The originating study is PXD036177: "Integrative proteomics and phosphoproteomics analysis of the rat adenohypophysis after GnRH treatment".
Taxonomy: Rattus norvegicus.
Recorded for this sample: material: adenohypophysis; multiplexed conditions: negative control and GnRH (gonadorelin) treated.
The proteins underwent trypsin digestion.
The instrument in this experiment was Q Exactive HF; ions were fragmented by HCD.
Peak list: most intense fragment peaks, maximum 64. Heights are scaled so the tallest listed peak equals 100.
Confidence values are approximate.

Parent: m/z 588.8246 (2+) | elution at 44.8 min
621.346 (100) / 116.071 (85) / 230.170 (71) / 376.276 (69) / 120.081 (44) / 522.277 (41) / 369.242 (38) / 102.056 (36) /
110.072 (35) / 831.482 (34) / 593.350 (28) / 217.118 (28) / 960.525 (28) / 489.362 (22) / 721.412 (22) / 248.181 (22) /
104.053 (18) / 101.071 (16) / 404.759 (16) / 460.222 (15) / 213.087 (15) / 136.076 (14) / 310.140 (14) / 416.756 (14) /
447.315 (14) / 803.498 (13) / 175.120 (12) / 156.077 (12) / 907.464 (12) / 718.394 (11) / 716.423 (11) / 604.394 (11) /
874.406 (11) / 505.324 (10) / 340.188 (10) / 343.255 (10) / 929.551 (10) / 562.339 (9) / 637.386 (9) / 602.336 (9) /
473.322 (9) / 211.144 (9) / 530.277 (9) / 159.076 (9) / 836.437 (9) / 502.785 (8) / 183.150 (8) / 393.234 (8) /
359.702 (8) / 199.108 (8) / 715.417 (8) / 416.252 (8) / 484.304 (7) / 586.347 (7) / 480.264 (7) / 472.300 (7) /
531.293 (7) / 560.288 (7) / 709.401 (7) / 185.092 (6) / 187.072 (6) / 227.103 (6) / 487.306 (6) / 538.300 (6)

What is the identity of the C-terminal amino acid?
Proline (P).

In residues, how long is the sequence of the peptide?
It contains 8 residues.

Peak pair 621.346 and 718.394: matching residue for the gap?
Observed 97.048, residue mass 97.053, matched to proline (P).

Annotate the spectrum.
| m/z | ion |
|---|---|
| 116.071 | y1 +P |
| 217.118 | y2 +T |
| 393.234 | b1 +[+229.1629]-Y |
| 522.277 | b2 +E |
| 621.346 | b3 +V |
| 718.394 | b4 +P |
| 831.482 | b5 +L |
| 960.525 | b6 +E |
| 199.108 | y2-H2O |
| 593.350 | a3 |
| 340.188 | int. PLE |
| 102.056 | imm. E |
| 136.076 | imm. Y |
| 230.170 | tag ion |

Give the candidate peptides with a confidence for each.
1) [+229.1629]-YEVPLETP - firm

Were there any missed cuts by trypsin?
The peptide contains none.

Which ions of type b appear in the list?
b1, b2, b3, b4, b5 and b6.